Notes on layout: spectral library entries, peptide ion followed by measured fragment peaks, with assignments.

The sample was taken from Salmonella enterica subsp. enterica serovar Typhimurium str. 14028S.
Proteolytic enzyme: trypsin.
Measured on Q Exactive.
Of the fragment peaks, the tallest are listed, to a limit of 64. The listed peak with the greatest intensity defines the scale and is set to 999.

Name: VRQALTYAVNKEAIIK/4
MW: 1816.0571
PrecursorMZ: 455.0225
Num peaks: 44
129.102 320 y_1-H2O
130.086 169 y_1-NH3
136.076 438 immonium Y
147.113 308 y_1
179.631 74
207.114 143 YA-CO internal
214.143 213
235.108 113 YA internal
237.124 292 TY-CO internal
249.160 104
256.176 102 b_2
260.198 178 y_2
265.121 136 TY internal
270.506 82
270.684 147
314.173 90 EAI internal
318.177 86
335.208 122 b_6²⁺
336.156 92 TYA internal
360.143 102
384.235 349 b_3
394.236 14
400.242 84
408.254 145 y_7²⁺
427.279 320
444.318 162 y_4
457.789 142 y_8²⁺
493.811 49
505.774 308
542.388 87
556.310 126
568.356 389 b_5
575.341 44
701.458 117 y_6
762.427 169
786.462 478
815.497 141 y_7
848.444 119
885.504 114 b_8-H2O
914.578 138 y_8
985.605 907 y_9
1148.672 490 y_10
1249.719 999 y_11
1635.050 164
Estimated probability: 99%